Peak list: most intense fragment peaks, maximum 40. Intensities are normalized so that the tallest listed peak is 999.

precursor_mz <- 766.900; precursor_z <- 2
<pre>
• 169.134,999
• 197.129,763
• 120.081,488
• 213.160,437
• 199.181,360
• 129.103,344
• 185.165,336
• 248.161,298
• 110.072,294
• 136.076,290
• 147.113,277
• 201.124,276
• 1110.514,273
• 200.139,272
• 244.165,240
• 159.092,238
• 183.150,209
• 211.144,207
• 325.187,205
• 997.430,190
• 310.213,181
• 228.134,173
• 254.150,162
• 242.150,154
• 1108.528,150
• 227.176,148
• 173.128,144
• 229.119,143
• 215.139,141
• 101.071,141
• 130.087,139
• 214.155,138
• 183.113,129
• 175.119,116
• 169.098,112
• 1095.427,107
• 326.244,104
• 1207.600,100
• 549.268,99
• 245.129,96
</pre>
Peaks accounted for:
129.10	y1-H2O
130.09	y1-NH3
147.11	y1
159.09	Imm-W
199.18	a2
227.18	b2
248.16	y2
310.21	internal IPV
549.27	y4
997.43	y8
1110.51	y9
Sequence: LIPVLSETMWDTK
Match probability: 90%
Modifications: none
Chemical formula: C70H113N15O21S
Matched intensity: 26%
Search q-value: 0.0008
Protein: Elongation factor 3A (YEF3, P16521)
Protein positions: 171-183
Taxon: Saccharomyces cerevisiae

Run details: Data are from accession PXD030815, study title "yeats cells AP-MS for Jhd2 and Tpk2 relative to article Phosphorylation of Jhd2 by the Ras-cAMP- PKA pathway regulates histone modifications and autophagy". The sample comes from Saccharomyces cerevisiae. Yeast grown in YPD to OD600 1.0; bead-beater lysis; anti-FLAG or IgG bead pull-down of tagged bait; on-bead reduction, alkylation, trypsin digestion; C18 desalting; nanoLC (PepMap C18, 70 min gradient) on Q Exactive HF, DDA; Proteome Discoverer search with phosphosites. Sample conditions: material: affinity-purified protein complexes from cell lysate; medium: YPD rich medium; time: grown to OD600 1.0; extract: anti-FLAG or IgG bead affinity purification, on-bead trypsin digest. Cleavage enzyme: trypsin. Mass spectrometer Q Exactive HF, fragmentation HCD.